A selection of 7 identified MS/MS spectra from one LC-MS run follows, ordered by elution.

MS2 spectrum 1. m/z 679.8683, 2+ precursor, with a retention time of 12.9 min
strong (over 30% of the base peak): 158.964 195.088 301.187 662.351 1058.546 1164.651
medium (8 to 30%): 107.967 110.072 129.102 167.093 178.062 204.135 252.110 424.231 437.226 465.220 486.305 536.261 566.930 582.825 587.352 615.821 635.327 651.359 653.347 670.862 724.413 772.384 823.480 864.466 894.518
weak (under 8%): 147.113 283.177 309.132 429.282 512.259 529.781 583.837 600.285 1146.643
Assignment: GHGGGVAVHTGKPGK
Posterior probability: 99%
Formula: C58H95N21O17
Explained peaks:
b2 195.088
y3 301.187
y13 1164.651
b12 1058.546
precursor-18(2+) 670.862
y1-18 129.102
y7 724.413
b8 635.327
b6 465.220
y9 894.518
a2 167.093
y13(2+) 582.825
y5 486.305
b3 252.110
b7 536.261
y8 823.480
b9 772.384
y14(2+) 651.359
y6 587.352
internal HTGK 424.231
y2 204.135
Imm-H 110.072
b10(2+) 437.226
y1 147.113
y4 429.282
y3-18 283.177
b4 309.132
b12(2+) 529.781
y13-18 1146.643

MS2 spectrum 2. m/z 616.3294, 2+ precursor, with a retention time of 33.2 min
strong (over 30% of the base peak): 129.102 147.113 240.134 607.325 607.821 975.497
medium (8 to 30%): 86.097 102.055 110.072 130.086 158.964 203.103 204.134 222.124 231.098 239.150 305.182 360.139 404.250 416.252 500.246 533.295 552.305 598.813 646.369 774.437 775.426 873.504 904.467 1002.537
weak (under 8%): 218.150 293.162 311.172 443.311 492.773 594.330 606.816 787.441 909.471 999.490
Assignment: QKAEEIEVTGK
Posterior probability: 99%
Formula: C52H90N14O20
Explained peaks:
precursor-17(2+) 607.821
precursor-18(2+) 607.325
y1-18 129.102
y9 975.497
y1 147.113
b2-17 240.134
y3 305.182
b2-18 239.150
y2 204.134
y7 775.426
y8 904.467
Imm-L/I 86.097
y4 404.250
y5 533.295
y6 646.369
y1-17 130.086
Imm-E 102.055
y10(2+) 552.305
b3-17 311.172
b8-18 909.471

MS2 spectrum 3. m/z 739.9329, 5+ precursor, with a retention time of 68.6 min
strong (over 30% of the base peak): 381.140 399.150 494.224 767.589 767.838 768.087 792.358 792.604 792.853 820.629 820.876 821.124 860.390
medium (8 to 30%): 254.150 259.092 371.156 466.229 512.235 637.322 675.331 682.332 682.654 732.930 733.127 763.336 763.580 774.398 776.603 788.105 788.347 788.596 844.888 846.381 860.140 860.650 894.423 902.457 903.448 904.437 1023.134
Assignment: EEGTLVDEDKGTDM(ox)DEKVENGDENKQVENVEGK
Posterior probability: 90%
Formula: C148H239N41O67S
Explained peaks:
b4-18 399.150
y7 774.398
y8 902.457
b5-18 512.235
y6 675.331
y16(2+) 894.423
y18(3+) 682.332
y15(2+) 844.888
b2 259.092
y11(2+) 637.322

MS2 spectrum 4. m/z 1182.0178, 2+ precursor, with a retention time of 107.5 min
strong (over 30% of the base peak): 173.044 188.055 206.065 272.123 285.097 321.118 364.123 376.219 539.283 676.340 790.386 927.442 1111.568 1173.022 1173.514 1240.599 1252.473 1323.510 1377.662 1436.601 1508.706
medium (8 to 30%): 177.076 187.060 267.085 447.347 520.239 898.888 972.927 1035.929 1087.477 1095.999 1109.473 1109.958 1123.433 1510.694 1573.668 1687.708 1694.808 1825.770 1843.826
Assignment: GDVFTC[+45.9877]SVMHEALHNHYTQK
Posterior probability: 90%
Explained peaks:
precursor-17(2+) 1173.514
y12 1508.706
y3 376.219
y11 1377.662
y7 927.442
y4 539.283
b3 272.123
b13 1436.601
y6 790.386
precursor-18(2+) 1173.022
y10 1240.599
y5 676.340
y9 1111.568
b12 1323.510
b11 1252.473
y18(2+) 1095.999
b14 1573.668
b15 1687.708
b18-18(2+) 1035.929
y15-18 1825.770
b10 1123.433
y14 1694.808
b5 520.239
y16(2+) 972.927
y18-17(2+) 1087.477

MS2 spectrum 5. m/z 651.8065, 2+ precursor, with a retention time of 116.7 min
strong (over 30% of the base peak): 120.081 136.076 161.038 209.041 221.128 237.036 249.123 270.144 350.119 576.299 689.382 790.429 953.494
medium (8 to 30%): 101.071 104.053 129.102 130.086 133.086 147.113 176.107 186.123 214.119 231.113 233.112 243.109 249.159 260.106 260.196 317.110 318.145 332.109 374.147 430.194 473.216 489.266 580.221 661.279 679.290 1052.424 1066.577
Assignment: SC[+45.9877]LYTISNDIK
Posterior probability: 90%
Species: Arabidopsis thaliana
Explained peaks:
b2 237.036
y7 790.429
y8 953.494
y5 576.299
a2 209.041
b3 350.119
y6 689.382
Imm-Y 136.076
y1-18 129.102
y9 1066.577
y1 147.113
y2 260.196
internal SND 317.110
b3-18 332.109
internal ISND 430.194
y1-17 130.086
y4 489.266

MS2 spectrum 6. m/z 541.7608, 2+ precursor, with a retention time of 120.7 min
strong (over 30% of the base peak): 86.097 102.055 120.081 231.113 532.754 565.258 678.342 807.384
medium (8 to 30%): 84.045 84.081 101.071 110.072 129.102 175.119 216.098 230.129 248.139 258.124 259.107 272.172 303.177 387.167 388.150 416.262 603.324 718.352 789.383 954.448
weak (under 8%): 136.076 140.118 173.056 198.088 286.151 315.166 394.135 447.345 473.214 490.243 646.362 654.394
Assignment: QFELC[+45.9877]LQR
Posterior probability: 90%
Explained peaks:
Imm-L/I 86.097
precursor-18(2+) 532.754
y4 565.258
y6 807.384
y5 678.342
Imm-E 102.055
Imm-F 120.081
Imm-E-18 84.045
y1 175.119
a1 101.071
y3 416.262
b2-18 258.124
b2-17 259.107
b3-17 388.150
a2 248.139
y2 303.177
b3-18 387.167
y7 954.448
y2-17 286.151

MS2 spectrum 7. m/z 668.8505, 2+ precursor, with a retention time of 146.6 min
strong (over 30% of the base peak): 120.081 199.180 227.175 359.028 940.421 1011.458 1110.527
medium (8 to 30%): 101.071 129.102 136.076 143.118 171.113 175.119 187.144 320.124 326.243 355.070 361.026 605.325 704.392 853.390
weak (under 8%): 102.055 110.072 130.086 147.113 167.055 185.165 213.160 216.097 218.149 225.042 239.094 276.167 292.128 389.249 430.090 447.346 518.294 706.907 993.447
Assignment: LLVASC[+45.9877]VSEITR
Posterior probability: 90%
Explained peaks:
b2 227.175
y9 1011.458
a2 199.180
y8 940.421
y10 1110.527
y7 853.390
y5 605.325
b3 326.243
y6 704.392
internal VA 171.113
internal VA-28 143.118
y1 175.119
y4 518.294
internal LV-28 185.165
y9-18 993.447
internal LV 213.160
y3 389.249
y2 276.167
Imm-E 102.055

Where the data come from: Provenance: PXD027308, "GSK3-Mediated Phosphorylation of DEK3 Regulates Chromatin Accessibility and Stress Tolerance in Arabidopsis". The sample was obtained from Arabidopsis thaliana. Sample details: material: seedling nuclei; time: 10 days old; genotype: DEK3 T313D-GFP (phospho-mimic); treatment: GFP immunoprecipitation; extract: anti-GFP pull-down of cross-linked nuclear extract. Cleavage enzyme: trypsin. Fragmentation: HCD; instrument: Q Exactive.